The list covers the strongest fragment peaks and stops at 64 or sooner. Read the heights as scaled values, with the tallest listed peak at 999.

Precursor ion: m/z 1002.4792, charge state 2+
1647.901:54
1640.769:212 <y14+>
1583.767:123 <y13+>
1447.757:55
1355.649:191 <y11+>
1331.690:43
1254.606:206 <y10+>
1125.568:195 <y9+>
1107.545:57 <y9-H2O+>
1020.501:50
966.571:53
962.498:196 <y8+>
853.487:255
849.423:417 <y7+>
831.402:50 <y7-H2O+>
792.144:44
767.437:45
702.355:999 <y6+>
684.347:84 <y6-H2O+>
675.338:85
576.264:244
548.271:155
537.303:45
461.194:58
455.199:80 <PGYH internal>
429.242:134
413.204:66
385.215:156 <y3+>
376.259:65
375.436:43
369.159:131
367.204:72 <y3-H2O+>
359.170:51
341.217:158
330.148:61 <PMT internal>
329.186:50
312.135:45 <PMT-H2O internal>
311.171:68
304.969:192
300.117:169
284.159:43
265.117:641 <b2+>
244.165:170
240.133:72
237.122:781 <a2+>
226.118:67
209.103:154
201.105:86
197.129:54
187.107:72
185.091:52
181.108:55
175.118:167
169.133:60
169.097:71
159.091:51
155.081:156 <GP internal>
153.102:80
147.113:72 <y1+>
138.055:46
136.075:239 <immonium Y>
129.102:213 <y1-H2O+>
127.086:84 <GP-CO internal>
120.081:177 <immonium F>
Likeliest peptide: TYVGPMTEYLFPGYHTK
Match confidence: firm, 99%
Explained intensity: 60% | Cleavages seen: 11 of 16 | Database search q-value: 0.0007 | From protein: Multifunctional procollagen lysine hydroxylase and glycosyltransferase LH3 (Plod3, Q9R0E1) | Neutral mass: 2002.944 Da | Residues whose order the peaks leave open: T1-Y2, P5-M6, P12-Y14, H15-T16

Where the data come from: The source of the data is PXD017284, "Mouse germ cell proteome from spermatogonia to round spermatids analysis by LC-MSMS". Source species: Mus musculus. Conditions of this sample: material: male germ cells; fraction: fraction 5. Proteolytic enzyme: trypsin. Instrument: Q Exactive HF; fragmentation: HCD.